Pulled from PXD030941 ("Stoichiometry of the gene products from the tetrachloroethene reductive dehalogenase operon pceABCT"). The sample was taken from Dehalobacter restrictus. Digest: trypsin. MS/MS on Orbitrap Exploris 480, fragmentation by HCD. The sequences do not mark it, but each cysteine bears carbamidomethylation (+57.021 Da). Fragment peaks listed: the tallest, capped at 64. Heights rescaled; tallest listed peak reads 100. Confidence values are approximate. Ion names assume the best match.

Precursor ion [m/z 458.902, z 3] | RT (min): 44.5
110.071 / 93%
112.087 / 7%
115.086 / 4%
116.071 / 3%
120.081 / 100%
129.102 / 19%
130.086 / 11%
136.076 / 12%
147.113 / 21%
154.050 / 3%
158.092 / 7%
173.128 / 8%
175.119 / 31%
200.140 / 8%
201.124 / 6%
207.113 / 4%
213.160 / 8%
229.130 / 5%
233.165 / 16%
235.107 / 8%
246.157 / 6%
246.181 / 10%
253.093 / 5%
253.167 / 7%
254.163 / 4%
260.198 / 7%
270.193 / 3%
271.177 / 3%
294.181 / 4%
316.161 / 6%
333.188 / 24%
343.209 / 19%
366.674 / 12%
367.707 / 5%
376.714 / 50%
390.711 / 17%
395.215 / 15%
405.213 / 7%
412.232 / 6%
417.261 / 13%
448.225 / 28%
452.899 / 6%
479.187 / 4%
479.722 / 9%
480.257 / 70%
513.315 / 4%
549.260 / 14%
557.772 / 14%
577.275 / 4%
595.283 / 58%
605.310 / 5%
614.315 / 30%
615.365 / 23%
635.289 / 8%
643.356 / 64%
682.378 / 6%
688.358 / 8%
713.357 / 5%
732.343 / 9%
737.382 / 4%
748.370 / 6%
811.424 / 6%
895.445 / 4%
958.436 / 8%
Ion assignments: y1 at 175.119 | y2 at 246.157 | y3 at 333.188 | y4 at 480.257 | y5 at 595.283 | y6 at 732.343 | y6 2+ at 366.674 | y8 at 958.436 | y8 2+ at 479.722 | y9 2+ at 557.772 | y10 2+ at 614.315 | b3 at 417.261 | b5 at 643.356 | b6 2+ at 390.711 | b7 at 895.445 | b7 2+ at 448.225 | y1-NH3 at 158.092 | y2-NH3 at 229.130 | y3-NH3 at 316.161 | y5-H2O at 577.275 | y9-NH3 2+ at 549.260 | y10-H2O 2+ at 605.310 | a2 at 233.165 | a5 at 615.365 | p-H2O 3+ at 452.899 | internal FS-CO at 207.113 | internal FS at 235.107 | internal HD at 253.093 | internal RP at 254.163 | internal LR at 270.193 | internal PEHD at 479.187 | Imm-H at 110.071 | Imm-R-NH3 at 112.087 | Imm-F at 120.081
Best candidate: FLRPEHDFSAR
Certainty: firm, 99%
Lower-ranked matches: -
Modifications: none; Calculated mass: 1373.6840 Da; Backbone bonds with an ion: 9 of 10; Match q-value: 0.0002; Peptide ends: one end was not made by the enzyme; Residues whose order the peaks leave open: P4-E5